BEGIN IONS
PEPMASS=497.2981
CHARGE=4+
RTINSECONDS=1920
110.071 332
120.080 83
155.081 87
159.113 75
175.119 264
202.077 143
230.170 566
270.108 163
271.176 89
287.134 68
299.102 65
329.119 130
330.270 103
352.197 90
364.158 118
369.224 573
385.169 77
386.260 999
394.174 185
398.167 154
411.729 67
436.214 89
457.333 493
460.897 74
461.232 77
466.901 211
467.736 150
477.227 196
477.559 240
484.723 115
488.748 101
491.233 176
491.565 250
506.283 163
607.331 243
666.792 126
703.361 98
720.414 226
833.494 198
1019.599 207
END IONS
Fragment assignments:
m/z 110.071: H immonium
m/z 175.119: y1
m/z 230.170: tag ion
m/z 270.108: internal-PGD
m/z 352.197: y3-17
m/z 369.224: y3
m/z 398.167: internal-PGDQ
m/z 457.333: b2
m/z 506.283: y4
m/z 607.331: y5
m/z 720.414: y6
m/z 833.494: y7
m/z 1019.599: y9
Potential peptides:
#1 VK(tmt)PGDQISVLLTHPPR, probability 99%
Modifications: a TMT 6/10/11-plex tag on K2
Formula: C87[13C]4H153N24[15N]O24
Calculated mass: 1985.1625 Da
Bonds covered: 8 of 15
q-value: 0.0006
Protein: Pseudouridine synthase (EU348_14015, A0A411DTX6)
Residues: 68-83
Neutral mass: 1985.163 Da
Residues the ladder does not order: V1-K2, P3-I7, S8-V9

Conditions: The sample originates from Chryseobacterium sp. P567. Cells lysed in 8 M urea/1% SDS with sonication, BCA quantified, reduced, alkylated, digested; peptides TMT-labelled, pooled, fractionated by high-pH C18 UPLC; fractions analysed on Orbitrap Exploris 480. Recorded for this sample: strain: WX1; material: cells; time: 24 h; medium: doxycycline degradation medium. Cleavage enzyme: trypsin. For these measurements the instrument was Orbitrap Exploris 480 and fragmentation was done by HCD.